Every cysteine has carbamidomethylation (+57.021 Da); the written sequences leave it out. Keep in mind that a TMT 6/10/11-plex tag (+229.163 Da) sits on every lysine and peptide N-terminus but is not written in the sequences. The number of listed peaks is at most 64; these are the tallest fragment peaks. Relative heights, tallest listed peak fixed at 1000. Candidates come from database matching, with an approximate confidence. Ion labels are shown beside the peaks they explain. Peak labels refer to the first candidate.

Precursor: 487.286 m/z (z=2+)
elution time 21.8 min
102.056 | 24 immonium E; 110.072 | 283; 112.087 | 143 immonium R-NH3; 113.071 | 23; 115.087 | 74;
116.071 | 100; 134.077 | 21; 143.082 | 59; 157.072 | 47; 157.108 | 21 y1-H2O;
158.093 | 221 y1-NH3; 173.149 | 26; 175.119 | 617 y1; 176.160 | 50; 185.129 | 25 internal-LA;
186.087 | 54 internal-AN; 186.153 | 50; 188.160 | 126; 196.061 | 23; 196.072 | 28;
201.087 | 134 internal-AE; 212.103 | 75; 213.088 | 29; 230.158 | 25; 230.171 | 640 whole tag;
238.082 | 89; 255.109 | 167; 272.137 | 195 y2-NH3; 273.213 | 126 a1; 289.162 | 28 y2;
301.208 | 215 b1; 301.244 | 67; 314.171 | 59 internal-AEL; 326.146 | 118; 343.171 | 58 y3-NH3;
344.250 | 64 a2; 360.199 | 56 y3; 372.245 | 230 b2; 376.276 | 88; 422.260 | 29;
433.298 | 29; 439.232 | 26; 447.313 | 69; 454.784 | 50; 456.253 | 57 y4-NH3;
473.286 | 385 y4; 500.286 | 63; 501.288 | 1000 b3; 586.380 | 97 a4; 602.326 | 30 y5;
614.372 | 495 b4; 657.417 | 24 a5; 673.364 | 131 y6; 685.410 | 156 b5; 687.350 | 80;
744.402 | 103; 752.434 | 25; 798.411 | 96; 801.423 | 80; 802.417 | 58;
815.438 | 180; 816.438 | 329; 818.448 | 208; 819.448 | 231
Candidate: AAELANR [0.99]
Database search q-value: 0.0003
Organism: Mus musculus
Order not shown by the fragments: none

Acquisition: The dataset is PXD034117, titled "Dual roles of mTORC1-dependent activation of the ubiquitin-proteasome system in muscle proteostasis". This one is from Mus musculus. Recorded for this sample: material: skeletal muscle. Proteolysis was carried out with trypsin. Run on Q Exactive HF.